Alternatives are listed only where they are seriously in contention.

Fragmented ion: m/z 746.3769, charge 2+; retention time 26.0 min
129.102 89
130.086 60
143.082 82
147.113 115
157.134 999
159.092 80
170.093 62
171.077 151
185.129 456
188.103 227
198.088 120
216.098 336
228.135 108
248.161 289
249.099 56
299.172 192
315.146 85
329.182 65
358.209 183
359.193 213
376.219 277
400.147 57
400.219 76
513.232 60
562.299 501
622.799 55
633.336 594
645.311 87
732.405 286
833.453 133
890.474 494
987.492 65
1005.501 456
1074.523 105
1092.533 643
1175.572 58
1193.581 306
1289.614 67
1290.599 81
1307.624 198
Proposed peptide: ALNTSDGTVAWQTK
Match probability: 99%
Modified residues: none
Molecular formula: C64H102N18O23
Precursor mass error: +1.8 ppm
Matched intensity: 94%
Cleavages seen: 12 of 13
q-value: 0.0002
Observed mass: 1490.739 Da
Specificity: one end was not made by the enzyme
Fragment matches: y1-H2O 129.102 | y1-NH3 130.086 | y1 147.113 | a2 157.134 | imm(W) 159.092 | b2 185.129 | int(NT-CO) 188.103 | int(NT-H2O) 198.088 | int(NT) 216.098 | int(LN) 228.135 | y2 248.161 | b3 299.172 | int(WQ) 315.146 | int(LNT) 329.182 | y3-H2O 358.209 | y3-NH3 359.193 | y3 376.219 | b4 400.219 | y4 562.299 | y5 633.336 | y12-H2O(2+) 645.311 | y6 732.405 | y7 833.453 | y8 890.474 | y9-H2O 987.492 | y9 1005.501 | y10-H2O 1074.523 | y10 1092.533 | y11-H2O 1175.572 | y11 1193.581 | y12-H2O 1289.614 | y12-NH3 1290.599 | y12 1307.624

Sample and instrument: The proteins were cleaved with trypsin. The technique used to fragment the peptides was HCD.